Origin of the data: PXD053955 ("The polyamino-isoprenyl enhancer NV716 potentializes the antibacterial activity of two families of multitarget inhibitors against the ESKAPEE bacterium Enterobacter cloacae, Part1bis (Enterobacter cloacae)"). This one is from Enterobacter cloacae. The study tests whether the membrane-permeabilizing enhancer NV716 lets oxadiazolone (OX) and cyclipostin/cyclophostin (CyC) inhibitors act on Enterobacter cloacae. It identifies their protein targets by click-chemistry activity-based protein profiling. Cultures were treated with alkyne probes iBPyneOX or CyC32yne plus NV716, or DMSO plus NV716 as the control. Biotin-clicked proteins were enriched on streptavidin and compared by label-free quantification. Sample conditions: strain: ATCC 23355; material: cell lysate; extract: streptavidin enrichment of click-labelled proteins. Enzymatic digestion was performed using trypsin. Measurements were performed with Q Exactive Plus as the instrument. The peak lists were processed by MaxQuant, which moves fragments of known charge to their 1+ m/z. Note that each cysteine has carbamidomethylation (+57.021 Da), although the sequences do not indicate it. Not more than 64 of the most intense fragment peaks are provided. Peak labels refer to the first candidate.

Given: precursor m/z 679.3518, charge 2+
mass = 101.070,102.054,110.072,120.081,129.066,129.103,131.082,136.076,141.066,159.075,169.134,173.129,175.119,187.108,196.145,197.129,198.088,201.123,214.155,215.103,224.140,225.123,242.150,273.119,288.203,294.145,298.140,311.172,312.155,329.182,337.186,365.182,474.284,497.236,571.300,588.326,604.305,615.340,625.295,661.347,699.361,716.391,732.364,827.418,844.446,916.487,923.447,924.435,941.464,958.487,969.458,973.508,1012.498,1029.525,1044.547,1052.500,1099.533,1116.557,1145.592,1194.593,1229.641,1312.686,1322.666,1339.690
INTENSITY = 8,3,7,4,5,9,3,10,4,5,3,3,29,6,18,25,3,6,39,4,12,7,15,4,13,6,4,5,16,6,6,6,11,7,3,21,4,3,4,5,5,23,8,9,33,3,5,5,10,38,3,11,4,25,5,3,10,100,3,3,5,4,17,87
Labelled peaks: {"175.119": "y1", "288.203": "y2", "474.284": "y3", "588.326": "y4", "716.391": "y5", "844.446": "y6", "958.487": "y7", "1029.525": "y8", "1116.557": "y9", "1229.641": "y10", "242.150": "b2", "329.182": "b3", "571.300": "y4-NH3", "699.361": "y5-NH3", "827.418": "y6-NH3", "941.464": "y7-NH3", "1012.498": "y8-NH3", "1099.533": "y9-NH3", "224.140": "b2-H2O", "225.123": "b2-NH3", "311.172": "b3-H2O", "312.155": "b3-NH3", "497.236": "b5-NH3", "625.295": "b6-NH3", "1052.500": "b9-H2O", "101.070": "a1", "214.155": "a2", "131.082": "int(SA-CO)", "141.066": "int(SA-H2O)", "159.075": "int(SA)", "173.129": "int(LS-CO)", "201.123": "int(LS)", "273.119": "int(SAN)"}
Peptide call: QLSANQQNWLR 0.99
Modified residues: none; Formula: C58H92N20O18; Theoretical neutral mass: 1356.6898 Da; Mass error: -0.6 ppm; Matched intensity: 63%; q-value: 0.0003; Neutral mass: 1356.689 Da; Residues the ladder does not order: none